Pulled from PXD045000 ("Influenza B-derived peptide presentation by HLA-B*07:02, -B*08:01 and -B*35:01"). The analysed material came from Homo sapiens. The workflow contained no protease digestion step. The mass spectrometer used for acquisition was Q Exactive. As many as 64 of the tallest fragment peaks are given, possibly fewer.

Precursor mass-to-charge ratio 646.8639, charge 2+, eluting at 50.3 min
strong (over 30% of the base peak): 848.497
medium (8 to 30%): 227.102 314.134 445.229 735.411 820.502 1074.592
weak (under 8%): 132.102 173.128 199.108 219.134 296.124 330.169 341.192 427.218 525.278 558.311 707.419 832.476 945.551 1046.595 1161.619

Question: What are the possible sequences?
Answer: SPRPSPLLPESL - 99%

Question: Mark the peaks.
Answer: 132.10 is y1 | 199.11 is int(PE-28) | 219.13 is y2 | 227.10 is int(PE) | 296.12 is int(PES-18) | 314.13 is int(PES) | 330.17 is y3-18 | 341.19 is b3 | 427.22 is y4-18 | 445.23 is y4 | 525.28 is b5 | 558.31 is y5 | 707.42 is a7 | 735.41 is b7 | 820.50 is a8 | 848.50 is b8 | 945.55 is b9 | 1046.60 is a10 | 1074.59 is b10 | 1161.62 is b11

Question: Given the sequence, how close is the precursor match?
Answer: The m/z calculates to 646.8641, so the error is -0.3 ppm.

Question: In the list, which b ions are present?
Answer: b3, b5, b7, b8, b9, b10 and b11.

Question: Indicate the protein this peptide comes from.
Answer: Rho GTPase-activating protein 30 (ARHGAP30, Q7Z6I6), residues 349 to 360.